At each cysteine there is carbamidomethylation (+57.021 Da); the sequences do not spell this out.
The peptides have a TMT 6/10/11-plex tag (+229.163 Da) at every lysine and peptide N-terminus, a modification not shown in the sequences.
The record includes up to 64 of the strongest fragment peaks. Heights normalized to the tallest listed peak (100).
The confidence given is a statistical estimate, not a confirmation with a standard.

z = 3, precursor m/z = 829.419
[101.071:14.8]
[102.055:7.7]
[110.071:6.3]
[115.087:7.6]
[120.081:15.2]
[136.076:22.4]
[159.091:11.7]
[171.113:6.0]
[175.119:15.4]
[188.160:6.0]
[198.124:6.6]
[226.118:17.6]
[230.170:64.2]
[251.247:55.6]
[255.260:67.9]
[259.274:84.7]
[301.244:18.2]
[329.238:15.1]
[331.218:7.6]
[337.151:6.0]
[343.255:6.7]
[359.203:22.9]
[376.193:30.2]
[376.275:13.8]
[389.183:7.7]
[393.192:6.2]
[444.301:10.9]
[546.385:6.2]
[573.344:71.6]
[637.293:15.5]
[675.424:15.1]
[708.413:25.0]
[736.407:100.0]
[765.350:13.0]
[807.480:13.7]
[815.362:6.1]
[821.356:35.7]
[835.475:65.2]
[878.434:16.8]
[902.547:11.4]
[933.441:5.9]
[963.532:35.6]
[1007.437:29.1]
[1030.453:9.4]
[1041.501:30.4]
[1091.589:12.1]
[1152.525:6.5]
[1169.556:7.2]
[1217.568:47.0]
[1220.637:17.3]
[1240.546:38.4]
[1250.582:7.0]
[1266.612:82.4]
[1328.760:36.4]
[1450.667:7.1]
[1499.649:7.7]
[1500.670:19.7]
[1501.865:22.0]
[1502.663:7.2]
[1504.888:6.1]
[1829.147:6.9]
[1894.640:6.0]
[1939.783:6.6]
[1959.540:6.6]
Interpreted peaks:
101.071	Q immonium
102.055	E immonium
136.076	Y immonium
175.119	y1
230.170	intact tag
331.218	b1
359.203	y3
389.183	int PQY
444.301	b2
573.344	b3
637.293	y5
708.413	a4
736.407	b4
765.350	y6
807.480	a5
835.475	b5
878.434	y7
963.532	b6
1041.501	y8
1091.589	b7
1152.525	y9-NH3
1169.556	y9
1220.637	b8
1266.612	y10
Candidate sequences:
- TIEYVQQEPQYLQYDSPR, probability 99%
PTMs: only the fixed ones; Cleavages seen: 15 of 17; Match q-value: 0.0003; Observed mass: 2485.235 Da; Stretches of unproven order: Y14-D15, S16-P17

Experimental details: Source species: Mytilus galloprovincialis. Recorded for this sample: run type: fraction series; material: gills; mixed conditions: control, solvent control (acetone) and TDCPP 10 µg/L at 7 and 28 days; extract: high pH reversed-phase peptide fraction; fraction: fraction 5. Proteins were proteolysed with trypsin. The experiment used LTQ Orbitrap Elite as its mass spectrometer.